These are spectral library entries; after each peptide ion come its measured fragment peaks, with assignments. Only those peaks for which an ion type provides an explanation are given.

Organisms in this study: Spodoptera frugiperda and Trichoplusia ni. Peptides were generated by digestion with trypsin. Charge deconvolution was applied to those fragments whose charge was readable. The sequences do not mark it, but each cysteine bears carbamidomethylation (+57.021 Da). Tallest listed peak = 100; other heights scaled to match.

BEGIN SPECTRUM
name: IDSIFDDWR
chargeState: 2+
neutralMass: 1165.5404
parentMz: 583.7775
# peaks
mz 175.118 abund 10 = y1
mz 201.123 abund 24 = a2
mz 229.119 abund 28 = b2
mz 298.141 abund 24 = b3-H2O
mz 316.151 abund 23 = b3
mz 361.198 abund 84 = y2
mz 476.225 abund 9 = y3
mz 738.323 abund 100 = y5
mz 851.414 abund 11 = y6
mz 938.449 abund 56 = y7
mz 1053.464 abund 68 = y8
END SPECTRUM
ID confidence: confident

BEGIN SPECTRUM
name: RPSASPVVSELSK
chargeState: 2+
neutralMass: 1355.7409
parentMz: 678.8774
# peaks
mz 129.102 abund 3 = y1-H2O
mz 130.087 abund 1 = y1-NH3
mz 147.113 abund 6 = y1
mz 216.134 abund 1 = y2-H2O
mz 234.146 abund 8 = y2
mz 347.231 abund 4 = y3
mz 432.241 abund 2 = b9-H2O²⁺
mz 441.246 abund 1 = b9²⁺
mz 499.268 abund 1 = b5
mz 563.307 abund 3 = y5
mz 695.383 abund 6 = b7
mz 794.454 abund 5 = b8
mz 881.480 abund 3 = b9
mz 982.536 abund 4 = a10
mz 992.518 abund 3 = b10-H2O
mz 1010.527 abund 16 = b10
mz 1095.619 abund 1 = a11
mz 1123.614 abund 7 = b11
mz 1182.640 abund 1 = y12-H2O
mz 1210.644 abund 3 = b12
mz 1356.744 abund 100 = precursor
END SPECTRUM
ID confidence: confident

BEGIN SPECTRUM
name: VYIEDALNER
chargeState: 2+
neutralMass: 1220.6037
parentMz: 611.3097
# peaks
mz 136.076 abund 36 = immonium Y
mz 175.118 abund 12 = y1
mz 235.144 abund 48 = a2
mz 263.140 abund 32 = b2
mz 531.286 abund 10 = y4
mz 717.354 abund 40 = y6
mz 846.394 abund 74 = y7
mz 959.480 abund 100 = y8
mz 1122.547 abund 5 = y9
END SPECTRUM
ID confidence: confident

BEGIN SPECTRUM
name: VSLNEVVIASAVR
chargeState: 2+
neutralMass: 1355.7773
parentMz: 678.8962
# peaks
mz 159.077 abund 4 = int AS
mz 159.113 abund 5 = a2
mz 169.097 abund 2 = b2-H2O
mz 173.129 abund 3 = int SL-CO
mz 175.119 abund 6 = y1
mz 187.108 abund 9 = b2
mz 201.123 abund 3 = int SL
mz 216.097 abund 2 = int NE-CO
mz 226.081 abund 2 = int NE-H2O
mz 228.134 abund 7 = int LN
mz 230.114 abund 4 = int ASA
mz 244.093 abund 11 = int NE
mz 274.187 abund 2 = y2
mz 282.182 abund 10 = b3-H2O
mz 315.167 abund 6 = int SLN
mz 325.150 abund 2 = int NEV-H2O
mz 343.161 abund 10 = int NEV
mz 345.224 abund 2 = y3
mz 357.177 abund 6 = int LNE
mz 397.207 abund 3 = b4-NH3
mz 414.232 abund 4 = b4
mz 432.257 abund 8 = y4
mz 442.228 abund 2 = int NEVV
mz 444.208 abund 7 = int SLNE
mz 456.245 abund 3 = int LNEV
mz 503.294 abund 26 = y5
mz 515.284 abund 3 = a5
mz 525.266 abund 5 = b5-H2O
mz 526.252 abund 7 = b5-NH3
mz 543.278 abund 10 = b5
mz 616.378 abund 47 = y6
mz 624.336 abund 2 = b6-H2O
mz 625.320 abund 3 = b6-NH3
mz 642.347 abund 4 = b6
mz 715.447 abund 100 = y7
mz 814.516 abund 61 = y8
mz 943.558 abund 39 = y9
mz 1040.577 abund 6 = y10-NH3
mz 1057.601 abund 60 = y10
mz 1153.665 abund 3 = y11-NH3
mz 1170.687 abund 12 = y11
mz 1257.717 abund 12 = y12
END SPECTRUM
ID confidence: confident